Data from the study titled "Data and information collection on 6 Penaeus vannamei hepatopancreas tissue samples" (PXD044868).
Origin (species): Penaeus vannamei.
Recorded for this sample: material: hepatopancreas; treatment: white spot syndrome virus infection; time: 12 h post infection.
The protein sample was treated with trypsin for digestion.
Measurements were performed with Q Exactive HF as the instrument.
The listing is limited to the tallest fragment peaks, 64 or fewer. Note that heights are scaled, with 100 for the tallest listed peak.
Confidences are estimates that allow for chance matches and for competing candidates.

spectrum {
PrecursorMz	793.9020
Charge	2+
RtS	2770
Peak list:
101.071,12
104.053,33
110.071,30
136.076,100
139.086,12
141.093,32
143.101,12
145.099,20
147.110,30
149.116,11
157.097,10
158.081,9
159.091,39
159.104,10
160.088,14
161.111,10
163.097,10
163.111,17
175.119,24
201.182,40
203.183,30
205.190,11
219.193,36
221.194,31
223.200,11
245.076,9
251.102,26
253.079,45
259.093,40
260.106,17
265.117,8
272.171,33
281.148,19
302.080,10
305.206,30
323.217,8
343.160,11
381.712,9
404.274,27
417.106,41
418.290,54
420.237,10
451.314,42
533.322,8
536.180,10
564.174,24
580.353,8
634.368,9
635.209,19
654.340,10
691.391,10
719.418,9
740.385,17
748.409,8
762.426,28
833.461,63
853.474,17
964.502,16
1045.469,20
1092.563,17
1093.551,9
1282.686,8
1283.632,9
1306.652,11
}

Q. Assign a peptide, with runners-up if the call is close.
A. (itraq8)-ISEGAAMQVDYV (99%)

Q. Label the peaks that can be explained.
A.
| m/z | ion |
|---|---|
| 101.071 | Imm-Q |
| 104.053 | Imm-M |
| 136.076 | Imm-Y |
| 281.148 | y2 |
| 343.160 | internal QVD |
| 418.290 | b1 |
| 634.368 | b3 |
| 691.391 | b4 |
| 762.426 | b5 |
| 833.461 | b6 |
| 964.502 | b7 |
| 1092.563 | b8 |
| 1306.652 | b10 |

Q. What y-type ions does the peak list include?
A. y2.